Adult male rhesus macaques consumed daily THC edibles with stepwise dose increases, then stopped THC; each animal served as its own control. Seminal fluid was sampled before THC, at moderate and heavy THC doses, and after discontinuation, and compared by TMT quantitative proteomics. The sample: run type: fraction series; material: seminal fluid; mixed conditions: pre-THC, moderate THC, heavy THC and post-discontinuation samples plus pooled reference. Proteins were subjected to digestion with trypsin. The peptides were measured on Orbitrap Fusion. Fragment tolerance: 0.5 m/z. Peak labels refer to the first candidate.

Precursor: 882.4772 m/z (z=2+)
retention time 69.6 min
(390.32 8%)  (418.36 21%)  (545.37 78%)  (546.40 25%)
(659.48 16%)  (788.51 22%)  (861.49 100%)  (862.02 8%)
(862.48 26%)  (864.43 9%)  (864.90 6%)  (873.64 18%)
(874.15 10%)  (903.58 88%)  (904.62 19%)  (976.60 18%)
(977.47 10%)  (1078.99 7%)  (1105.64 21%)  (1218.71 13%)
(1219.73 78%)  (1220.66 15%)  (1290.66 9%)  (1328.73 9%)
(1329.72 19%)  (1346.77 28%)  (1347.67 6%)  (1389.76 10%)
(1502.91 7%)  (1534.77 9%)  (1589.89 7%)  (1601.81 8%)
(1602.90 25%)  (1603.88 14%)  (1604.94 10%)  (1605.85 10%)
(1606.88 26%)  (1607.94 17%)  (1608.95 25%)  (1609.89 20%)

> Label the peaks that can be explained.
545.37: y5; 861.49: y9; 976.60: y10 +D; 1105.64: y11 +E; 1218.71: y12 +I; 1346.77: y13 +Q; 418.36: b1 +[TMTpro]-I; 546.40: b2 +Q; 659.48: b3 +I; 788.51: b4 +E; 903.58: b5 +D; 1219.73: b9; 1290.66: b10 +A; 1389.76: b11 +V; 1502.91: b12 +L; 1589.89: b13 +S; 1328.73: y13-18; 1329.72: y13-17; 390.32: a1; 873.64: parent-18(2+); 904.62: b5 13C; 977.47: y10 13C; 1220.66: b9 13C; 1347.67: y13 13C

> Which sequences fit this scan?
* [TMTpro]-IQIEDGSGDAVLSR: 0.99